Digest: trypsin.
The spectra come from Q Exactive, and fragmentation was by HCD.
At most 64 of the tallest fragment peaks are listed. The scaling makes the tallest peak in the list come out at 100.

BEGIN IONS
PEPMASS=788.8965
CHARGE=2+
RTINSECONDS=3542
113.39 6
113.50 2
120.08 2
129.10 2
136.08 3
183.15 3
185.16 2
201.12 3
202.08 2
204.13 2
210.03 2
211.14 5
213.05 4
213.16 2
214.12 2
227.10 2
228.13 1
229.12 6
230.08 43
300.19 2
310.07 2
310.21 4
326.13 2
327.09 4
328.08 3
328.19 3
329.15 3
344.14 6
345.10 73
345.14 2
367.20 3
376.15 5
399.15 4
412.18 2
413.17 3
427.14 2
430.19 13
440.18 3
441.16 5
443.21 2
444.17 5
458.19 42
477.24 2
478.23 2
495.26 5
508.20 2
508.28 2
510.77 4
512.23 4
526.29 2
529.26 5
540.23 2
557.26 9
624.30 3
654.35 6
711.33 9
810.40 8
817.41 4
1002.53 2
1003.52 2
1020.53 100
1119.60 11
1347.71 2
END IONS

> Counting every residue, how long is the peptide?
A total of 14 residues.

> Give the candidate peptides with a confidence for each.
NDDLVPIVSEQYGK, 0.99

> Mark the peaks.
| m/z | ion |
|---|---|
| 129.10 | y(1)-H2O |
| 136.08 | Imm-Y |
| 183.15 | PI-CO internal |
| 185.16 | LV-CO internal |
| 201.12 | DL-CO internal |
| 202.08 | a(2) |
| 204.13 | y(2) |
| 211.14 | PI internal |
| 213.05 | b(2)-NH3 |
| 213.16 | LV internal |
| 229.12 | DL internal |
| 230.08 | b(2) |
| 300.19 | IVS internal |
| 310.21 | LVP internal |
| 327.09 | b(3)-H2O |
| 328.08 | b(3)-NH3 |
| 328.19 | DLV internal |
| 344.14 | DDL internal |
| 345.10 | b(3) |
| 345.14 | SEQ internal |
| 367.20 | y(3) |
| 430.19 | a(4) |
| 440.18 | b(4)-H2O |
| 441.16 | b(4)-NH3 |
| 443.21 | DDLV internal |
| 458.19 | b(4) |
| 477.24 | y(4)-H2O |
| 478.23 | y(4)-NH3 |
| 495.26 | y(4) |
| 508.20 | SEQY internal |
| 510.77 | y(9)++ |
| 526.29 | PIVSE internal |
| 529.26 | a(5) |
| 540.23 | b(5)-NH3 |
| 557.26 | b(5) |
| 624.30 | y(5) |
| 654.35 | PIVSEQ internal |
| 711.33 | y(6) |
| 810.40 | y(7) |
| 1002.53 | y(9)-H2O |
| 1003.52 | y(9)-NH3 |
| 1020.53 | y(9) |
| 1119.60 | y(10) |
| 1347.71 | y(12) |

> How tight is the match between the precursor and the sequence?
The calculated m/z comes out at 788.8963, for an error of +0.3 ppm.

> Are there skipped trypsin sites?
None were missed.

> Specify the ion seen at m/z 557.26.
The m/z 557.26 peak is b(5), meaning the first 5 residues (NDDLV), charge 1+.